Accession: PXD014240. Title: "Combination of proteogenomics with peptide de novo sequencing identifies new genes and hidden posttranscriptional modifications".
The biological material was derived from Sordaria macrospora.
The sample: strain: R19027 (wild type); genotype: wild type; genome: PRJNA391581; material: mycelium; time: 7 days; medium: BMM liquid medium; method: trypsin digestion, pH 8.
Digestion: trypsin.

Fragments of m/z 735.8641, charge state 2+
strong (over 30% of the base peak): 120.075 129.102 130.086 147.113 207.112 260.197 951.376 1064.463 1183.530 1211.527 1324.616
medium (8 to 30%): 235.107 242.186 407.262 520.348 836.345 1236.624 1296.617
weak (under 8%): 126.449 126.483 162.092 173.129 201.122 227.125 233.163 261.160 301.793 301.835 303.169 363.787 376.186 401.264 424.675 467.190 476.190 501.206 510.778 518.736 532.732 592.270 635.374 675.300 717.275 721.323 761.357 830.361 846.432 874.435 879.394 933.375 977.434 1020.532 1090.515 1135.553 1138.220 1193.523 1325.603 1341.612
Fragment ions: y1-H2O (129.102), y1-NH3 (130.086), y1 (147.113), a2 (207.112), LF-CO internal (233.163), b2 (235.107), y2-H2O (242.186), y2 (260.197), LF internal (261.160), DLF internal (376.186), y3 (407.262), b8-H2O^2+ (467.190), b8^2+ (476.190), DNRD internal (501.206), y8^2+ (510.778), y4 (520.348), b9^2+ (532.732), y5 (635.374), b6 (721.323), b7 (836.345), b8-H2O (933.375), b8 (951.376), y8 (1020.532), b9 (1064.463), y9 (1135.553), a10 (1183.530), b10-H2O (1193.523), b10 (1211.527), y10 (1236.624), a11 (1296.617), b11 (1324.616)
Call: SFTDNRDDLFLK
Match confidence: 85%
Close rivals: SFTDRNDDLFLK 10%
These differ by one swap of neighbours.
Modified residues: none | Mass error: -1.0 ppm | Backbone bonds with an ion: 9 of 11 | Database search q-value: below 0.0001 | Protein: EDC4-like protein pdc1 beta-propeller domain-containing protein (SMACR_04128, A0A8S8ZG54) | Residues: 1241-1252 | Protein's organism: Sordaria macrospora | Stretches of unproven order: S1-F2, N5-R6